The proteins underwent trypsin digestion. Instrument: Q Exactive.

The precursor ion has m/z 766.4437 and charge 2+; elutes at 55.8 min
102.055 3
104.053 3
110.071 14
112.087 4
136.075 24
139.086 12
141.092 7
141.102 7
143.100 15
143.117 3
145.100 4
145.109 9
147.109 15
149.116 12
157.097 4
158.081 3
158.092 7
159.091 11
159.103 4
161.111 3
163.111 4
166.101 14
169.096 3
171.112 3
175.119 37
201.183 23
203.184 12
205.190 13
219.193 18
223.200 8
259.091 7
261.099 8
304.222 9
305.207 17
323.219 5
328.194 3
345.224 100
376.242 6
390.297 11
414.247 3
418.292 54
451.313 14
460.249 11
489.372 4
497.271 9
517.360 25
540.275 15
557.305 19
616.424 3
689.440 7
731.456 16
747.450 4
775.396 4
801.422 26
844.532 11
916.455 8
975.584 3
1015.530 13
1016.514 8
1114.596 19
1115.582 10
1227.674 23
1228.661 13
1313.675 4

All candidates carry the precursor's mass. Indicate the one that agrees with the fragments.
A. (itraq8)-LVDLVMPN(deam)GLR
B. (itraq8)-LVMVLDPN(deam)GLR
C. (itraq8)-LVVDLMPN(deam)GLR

Answer: C
Matched b and y fragment ions: 10 for A, 9 for B and 14 for C.

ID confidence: near certain
Peak identities: Imm-M = 104.053; Imm-R-NH3 = 112.087; int GL-CO = 143.117; y1-NH3 = 158.092; int GL = 171.112; y1 = 175.119; y3-NH3 = 328.194; y3 = 345.224; a1 = 390.297; b1 = 418.292; y4 = 460.249; a2 = 489.372; b2 = 517.360; y5-NH3 = 540.275; y5 = 557.305; b3 = 616.424; b4 = 731.456; y7 = 801.422; b5 = 844.532; y8 = 916.455; b6 = 975.584; y9 = 1015.530; y10 = 1114.596; b9-NH3 = 1227.674